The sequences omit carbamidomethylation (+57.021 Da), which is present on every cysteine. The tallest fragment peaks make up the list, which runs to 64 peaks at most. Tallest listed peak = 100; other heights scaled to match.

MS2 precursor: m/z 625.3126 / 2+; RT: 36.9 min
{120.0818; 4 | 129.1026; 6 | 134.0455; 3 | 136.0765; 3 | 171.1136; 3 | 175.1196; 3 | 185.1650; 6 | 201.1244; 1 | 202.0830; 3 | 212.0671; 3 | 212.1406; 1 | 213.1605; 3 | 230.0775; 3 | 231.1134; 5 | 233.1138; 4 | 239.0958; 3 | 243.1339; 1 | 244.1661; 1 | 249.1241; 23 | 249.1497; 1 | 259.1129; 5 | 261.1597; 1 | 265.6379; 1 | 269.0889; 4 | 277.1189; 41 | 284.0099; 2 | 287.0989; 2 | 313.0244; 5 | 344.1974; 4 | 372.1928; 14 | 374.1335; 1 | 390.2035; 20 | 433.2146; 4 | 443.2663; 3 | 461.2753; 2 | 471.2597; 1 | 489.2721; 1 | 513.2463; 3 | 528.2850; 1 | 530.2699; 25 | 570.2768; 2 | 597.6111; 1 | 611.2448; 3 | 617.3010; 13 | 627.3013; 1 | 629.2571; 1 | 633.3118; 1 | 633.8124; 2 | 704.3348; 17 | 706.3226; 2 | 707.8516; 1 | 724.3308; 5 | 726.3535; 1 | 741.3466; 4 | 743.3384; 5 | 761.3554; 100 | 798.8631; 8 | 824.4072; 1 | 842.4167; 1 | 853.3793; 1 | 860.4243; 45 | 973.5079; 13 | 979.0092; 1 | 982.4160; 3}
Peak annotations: [(175.12, "y1"), (433.21, "y5"), (530.27, "y6"), (265.64, "y6^2"), (617.30, "y7"), (704.33, "y8"), (761.36, "y9"), (860.42, "y10"), (973.51, "y11"), (277.12, "b2"), (390.20, "b3"), (489.27, "b4"), (513.25, "y6-NH3"), (743.34, "y9-H2O"), (842.42, "y10-H2O"), (372.19, "b3-H2O"), (471.26, "b4-H2O"), (528.29, "b5-H2O"), (249.12, "a2"), (461.28, "a4"), (185.17, "internal LV-CO"), (202.08, "internal GGS"), (213.16, "internal LV"), (261.16, "internal FL"), (120.08, "Imm-F")]
Best hit: EFLVGSSPGGSGR
Est. probability: 99%
Modifications: none
Chemical formula: C53H84N16O19
Calculated mass: 1248.6099 Da
Mass error: +0.6 ppm
Explained intensity: 77%
Source protein: Spindlin interactor and repressor of chromatin-binding protein (SPINDOC, Q9BUA3)
Position in protein: 76-88
Organism: Homo sapiens
Neutral mass: 1248.611 Da
Residues the ladder does not order: E1-F2, G9-G12

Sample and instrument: Species sampled: Homo sapiens. Method used for fragmentation: HCD.